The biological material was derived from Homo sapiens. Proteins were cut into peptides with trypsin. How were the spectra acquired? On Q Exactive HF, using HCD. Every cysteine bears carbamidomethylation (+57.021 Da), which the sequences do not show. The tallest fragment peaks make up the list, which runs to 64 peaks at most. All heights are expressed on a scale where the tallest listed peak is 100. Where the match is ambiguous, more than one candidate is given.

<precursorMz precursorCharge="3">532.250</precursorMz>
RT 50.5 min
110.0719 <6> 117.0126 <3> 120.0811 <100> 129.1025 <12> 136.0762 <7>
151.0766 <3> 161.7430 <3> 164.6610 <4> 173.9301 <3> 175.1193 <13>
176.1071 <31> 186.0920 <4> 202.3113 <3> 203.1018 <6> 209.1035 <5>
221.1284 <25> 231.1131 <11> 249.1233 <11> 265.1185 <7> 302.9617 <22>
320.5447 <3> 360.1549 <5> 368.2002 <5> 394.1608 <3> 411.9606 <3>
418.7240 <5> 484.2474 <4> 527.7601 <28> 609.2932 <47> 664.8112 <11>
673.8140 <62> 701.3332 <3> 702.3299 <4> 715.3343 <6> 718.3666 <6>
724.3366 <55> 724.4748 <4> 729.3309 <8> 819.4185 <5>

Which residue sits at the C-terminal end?
Arginine, R.

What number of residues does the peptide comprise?
13 residues in total.

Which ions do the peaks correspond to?
imm F = 120.08 | imm Y = 136.08 | y1 = 175.12 | a2 = 221.13 | b2-H2O = 231.11 | b2 = 249.12 | b3-H2O = 360.15 | y6^2 = 368.20 | internal-TEY = 394.16 | y7^2 = 418.72 | y8^2 = 484.25 | y9^2 = 527.76 | y10^2 = 609.29 | y11-H2O^2 = 664.81 | y11^2 = 673.81 | y12-H2O^2 = 715.33 | y6-NH3 = 718.37 | y12^2 = 724.34 | y7-NH3 = 819.42

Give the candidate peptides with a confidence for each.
{"FTEYSMTSSVMRR": "99%"}

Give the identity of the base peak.
m/z 120.0811 = imm F; the immonium ion of phenylalanine.

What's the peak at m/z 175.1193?
The annotation at m/z 175.1193 is y1, which stands for the last residue (R), charge 1+.

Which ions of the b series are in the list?
b2.